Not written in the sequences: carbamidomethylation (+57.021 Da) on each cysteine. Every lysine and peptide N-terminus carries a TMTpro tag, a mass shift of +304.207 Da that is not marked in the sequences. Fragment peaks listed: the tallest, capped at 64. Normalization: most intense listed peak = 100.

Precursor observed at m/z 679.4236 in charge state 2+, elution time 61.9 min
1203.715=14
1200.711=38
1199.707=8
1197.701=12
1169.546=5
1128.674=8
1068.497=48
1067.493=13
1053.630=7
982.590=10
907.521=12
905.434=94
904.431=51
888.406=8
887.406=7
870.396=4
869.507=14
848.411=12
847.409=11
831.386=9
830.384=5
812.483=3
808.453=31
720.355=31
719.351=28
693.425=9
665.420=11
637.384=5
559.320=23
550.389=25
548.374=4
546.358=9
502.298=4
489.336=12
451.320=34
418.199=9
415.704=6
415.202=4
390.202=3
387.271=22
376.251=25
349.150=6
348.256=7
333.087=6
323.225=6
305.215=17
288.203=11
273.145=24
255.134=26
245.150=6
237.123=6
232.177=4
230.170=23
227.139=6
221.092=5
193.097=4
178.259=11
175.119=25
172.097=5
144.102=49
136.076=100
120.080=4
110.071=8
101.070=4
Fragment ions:
| m/z | ion |
|---|---|
| 451.320 | y1+ |
| 550.389 | y2+ |
| 665.420 | y3+ |
| 812.483 | y4+ |
| 869.507 | y5+ |
| 982.590 | y6+ |
| 376.251 | b1+ |
| 489.336 | b2+ |
| 546.358 | b3+ |
| 693.425 | b4+ |
| 808.453 | b5+ |
| 907.521 | b6+ |
| 348.256 | a1+ |
| 120.080 | imm(F) |
| 305.215 | whole tag |
Proposed peptides:
- ALGFDVK: 0.99
Modifications: only the fixed ones | Formula: C51[13C]14H106N10[15N]4O16 | Mass error: +4.7 ppm | Bond coverage: 6 of 6 | Protein: Centrin-3 (Cetn3, O35648) | Organism: Mus musculus | Observed mass: 1356.833 Da

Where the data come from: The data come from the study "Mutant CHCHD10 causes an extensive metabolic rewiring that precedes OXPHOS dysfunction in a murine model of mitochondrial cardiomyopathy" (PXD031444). Species: Mus musculus. Sample details: material: heart. The digesting enzyme was trypsin. Measured on Orbitrap Fusion Lumos (HCD).